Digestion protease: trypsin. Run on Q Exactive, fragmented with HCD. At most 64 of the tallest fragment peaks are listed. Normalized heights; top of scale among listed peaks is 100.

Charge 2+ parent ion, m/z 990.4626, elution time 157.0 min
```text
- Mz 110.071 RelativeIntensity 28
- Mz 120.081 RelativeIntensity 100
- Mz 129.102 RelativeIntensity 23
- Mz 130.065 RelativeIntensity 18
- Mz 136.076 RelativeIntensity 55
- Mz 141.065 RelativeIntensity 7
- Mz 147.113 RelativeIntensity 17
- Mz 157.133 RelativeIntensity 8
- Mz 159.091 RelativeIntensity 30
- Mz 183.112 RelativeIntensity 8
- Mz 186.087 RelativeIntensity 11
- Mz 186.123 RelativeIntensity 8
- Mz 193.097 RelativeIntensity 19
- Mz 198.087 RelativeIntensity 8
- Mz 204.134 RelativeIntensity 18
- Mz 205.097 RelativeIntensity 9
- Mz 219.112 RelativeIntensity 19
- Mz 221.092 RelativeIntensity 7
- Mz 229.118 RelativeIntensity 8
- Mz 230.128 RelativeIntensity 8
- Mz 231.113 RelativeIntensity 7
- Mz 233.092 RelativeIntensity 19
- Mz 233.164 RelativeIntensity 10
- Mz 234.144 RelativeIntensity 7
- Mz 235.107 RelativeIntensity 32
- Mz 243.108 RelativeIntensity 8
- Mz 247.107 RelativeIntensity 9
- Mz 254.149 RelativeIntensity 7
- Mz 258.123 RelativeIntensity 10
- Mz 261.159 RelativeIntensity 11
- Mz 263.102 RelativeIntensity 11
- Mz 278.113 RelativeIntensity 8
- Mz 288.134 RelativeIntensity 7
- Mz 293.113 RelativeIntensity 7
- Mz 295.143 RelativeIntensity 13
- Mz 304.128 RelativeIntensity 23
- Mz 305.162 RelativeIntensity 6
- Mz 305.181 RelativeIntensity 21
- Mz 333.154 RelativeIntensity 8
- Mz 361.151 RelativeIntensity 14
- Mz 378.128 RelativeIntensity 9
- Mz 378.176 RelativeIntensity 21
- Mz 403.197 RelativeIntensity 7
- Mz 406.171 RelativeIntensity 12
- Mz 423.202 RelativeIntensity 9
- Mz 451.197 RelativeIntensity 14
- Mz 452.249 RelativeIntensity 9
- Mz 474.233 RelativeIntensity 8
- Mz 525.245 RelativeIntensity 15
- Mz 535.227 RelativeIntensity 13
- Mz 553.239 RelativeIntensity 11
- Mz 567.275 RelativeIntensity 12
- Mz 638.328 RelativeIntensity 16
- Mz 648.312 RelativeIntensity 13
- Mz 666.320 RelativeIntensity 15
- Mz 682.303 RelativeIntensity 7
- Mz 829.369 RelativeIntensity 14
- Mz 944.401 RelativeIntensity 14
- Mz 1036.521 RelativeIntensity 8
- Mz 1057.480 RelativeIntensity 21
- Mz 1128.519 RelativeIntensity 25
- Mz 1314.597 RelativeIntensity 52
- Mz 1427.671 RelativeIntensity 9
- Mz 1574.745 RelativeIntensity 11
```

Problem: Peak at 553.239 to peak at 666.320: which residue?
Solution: Here the gap is 113.081, a match for leucine or isoleucine (L/I) with its residue mass of 113.084.

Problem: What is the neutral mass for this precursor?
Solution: First m/z − 1.00728, then × 2: 1978.911 Da.

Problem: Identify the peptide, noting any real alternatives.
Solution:
- GYGGAFIWALDFDDFTGK | 99%

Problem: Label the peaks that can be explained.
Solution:
immonium F: 120.081
y1-H2O: 129.102
immonium Y: 136.076
y1: 147.113
immonium W: 159.091
internal-GGA: 186.087
y2-H2O: 186.123
a2: 193.097
y2: 204.134
internal-AF: 219.112
b2: 221.092
internal-LD: 229.118
internal-WA-CO: 230.128
internal-FI-CO: 233.164
internal-DF-CO: 235.107
internal-WA: 258.123
internal-FI: 261.159
internal-DF: 263.102
b3: 278.113
y3: 305.181
internal-GGAF: 333.154
internal-DFD: 378.128
a5: 378.176
b5: 406.171
y4: 452.249
a6: 525.245
b6-H2O: 535.227
b6: 553.239
y5: 567.275
a7: 638.328
b7-H2O: 648.312
b7: 666.320
y6: 682.303
y7: 829.369
y8: 944.401
b10: 1036.521
y9: 1057.480
y10: 1128.519
y11: 1314.597
y12: 1427.671
y13: 1574.745

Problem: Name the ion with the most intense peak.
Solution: Peak m/z 120.081 -> immonium F: the immonium ion of phenylalanine.

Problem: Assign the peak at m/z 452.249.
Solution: At m/z 452.249: y4, corresponding to the last 4 residues (FTGK), charge 1+.